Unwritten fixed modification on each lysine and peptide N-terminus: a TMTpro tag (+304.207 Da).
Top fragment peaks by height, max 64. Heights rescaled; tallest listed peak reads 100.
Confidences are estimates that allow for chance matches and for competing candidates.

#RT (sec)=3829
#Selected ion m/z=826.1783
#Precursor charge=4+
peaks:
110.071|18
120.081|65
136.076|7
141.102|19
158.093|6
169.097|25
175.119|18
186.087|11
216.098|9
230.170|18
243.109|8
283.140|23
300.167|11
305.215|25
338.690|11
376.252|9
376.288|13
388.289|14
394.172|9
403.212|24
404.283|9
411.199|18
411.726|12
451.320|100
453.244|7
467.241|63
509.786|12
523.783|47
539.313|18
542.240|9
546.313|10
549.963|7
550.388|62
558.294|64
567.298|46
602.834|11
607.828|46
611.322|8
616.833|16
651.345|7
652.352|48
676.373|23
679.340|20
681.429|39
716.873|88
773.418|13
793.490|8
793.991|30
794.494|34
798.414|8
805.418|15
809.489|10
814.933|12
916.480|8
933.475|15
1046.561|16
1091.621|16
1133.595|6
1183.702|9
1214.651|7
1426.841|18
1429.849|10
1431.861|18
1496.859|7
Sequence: AYHEQLSVAEITNACFEPANQMVK, probability 0.99
Chemical formula: C133[13C]14H231N33[15N]4O44S2
Calculated mass: 3300.6768 Da
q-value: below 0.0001
Neutral mass: 3300.684 Da
Marked peaks:
451.32: y1 +K
550.39: y2 +V
681.43: y3 +M
809.49: y4 +Q
1091.62: y7 +PAN
546.31: y7++
376.25: b1 +A
539.31: b2 +Y
676.37: b3 +H
338.69: b3++
805.42: b4 +E
403.21: b4++
933.48: b5 +Q
467.24: b5++
1046.56: b6 +L
523.78: b6++
1133.60: b7 +S
567.30: b7++
616.83: b8++ +V
652.35: b9++ +A
716.87: b10++ +E
773.42: b11++ +I
916.48: b14++ +TNA
558.29: b7-H2O++
1214.65: b8-H2O
607.83: b8-H2O++
814.93: b12-H2O++
141.10: internal PA-CO
158.09: internal NA-CO
169.10: internal PA
186.09: internal NA
216.10: internal TN
243.11: internal NQ
283.14: internal PAN
411.20: internal PANQ
542.24: internal PANQM
110.07: H immonium
120.08: F immonium
136.08: Y immonium
305.22: whole tag

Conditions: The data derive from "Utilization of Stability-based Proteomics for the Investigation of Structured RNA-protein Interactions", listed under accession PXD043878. This sample is of Homo sapiens origin. Sample details: strain: LNCaP; material: nuclear lysate. Digestion of the proteins employed trypsin. Instrument and fragmentation method: Orbitrap Exploris 480, HCD.